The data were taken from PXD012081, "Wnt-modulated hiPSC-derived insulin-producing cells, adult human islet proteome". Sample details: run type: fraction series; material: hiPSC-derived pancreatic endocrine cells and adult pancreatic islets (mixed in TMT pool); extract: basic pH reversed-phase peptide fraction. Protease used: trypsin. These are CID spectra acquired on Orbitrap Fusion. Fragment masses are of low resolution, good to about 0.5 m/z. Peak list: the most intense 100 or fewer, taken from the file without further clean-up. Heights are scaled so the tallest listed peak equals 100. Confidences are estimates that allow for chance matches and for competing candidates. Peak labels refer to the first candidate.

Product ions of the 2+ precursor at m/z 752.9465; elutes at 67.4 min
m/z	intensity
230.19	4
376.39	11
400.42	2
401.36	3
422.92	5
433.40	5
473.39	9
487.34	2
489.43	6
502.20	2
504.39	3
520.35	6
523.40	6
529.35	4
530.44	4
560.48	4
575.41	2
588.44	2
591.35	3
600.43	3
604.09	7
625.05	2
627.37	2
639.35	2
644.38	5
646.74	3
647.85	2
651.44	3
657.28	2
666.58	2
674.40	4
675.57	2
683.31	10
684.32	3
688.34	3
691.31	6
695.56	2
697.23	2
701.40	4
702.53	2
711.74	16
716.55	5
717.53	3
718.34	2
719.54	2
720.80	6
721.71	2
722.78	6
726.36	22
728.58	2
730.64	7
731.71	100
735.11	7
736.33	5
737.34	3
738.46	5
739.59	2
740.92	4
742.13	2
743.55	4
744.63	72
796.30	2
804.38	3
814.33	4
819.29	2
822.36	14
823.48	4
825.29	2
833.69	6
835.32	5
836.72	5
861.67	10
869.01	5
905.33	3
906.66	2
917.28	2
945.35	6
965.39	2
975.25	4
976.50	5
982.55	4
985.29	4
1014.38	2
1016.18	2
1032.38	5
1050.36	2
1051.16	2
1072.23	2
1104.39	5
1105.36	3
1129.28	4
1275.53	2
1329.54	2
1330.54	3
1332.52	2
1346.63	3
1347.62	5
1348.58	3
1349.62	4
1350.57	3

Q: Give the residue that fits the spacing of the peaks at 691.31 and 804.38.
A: A gap of 113.07 fits leucine or isoleucine (L/I), residue mass 113.08.

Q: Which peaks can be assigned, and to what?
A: 376.39: y1 | 473.39: y2 | 691.31: y4 | 804.38: y5 | 976.50: y7 | 529.35: b3 | 701.40: b5 | 814.33: b6 | 945.35: b7 | 1032.38: b8 | 683.31: b5-H2O | 1014.38: b8-H2O | 684.32: b5-H2O 13C

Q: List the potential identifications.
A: [+229.1629]-AVEATLMSPK[+229.1629], probability 99%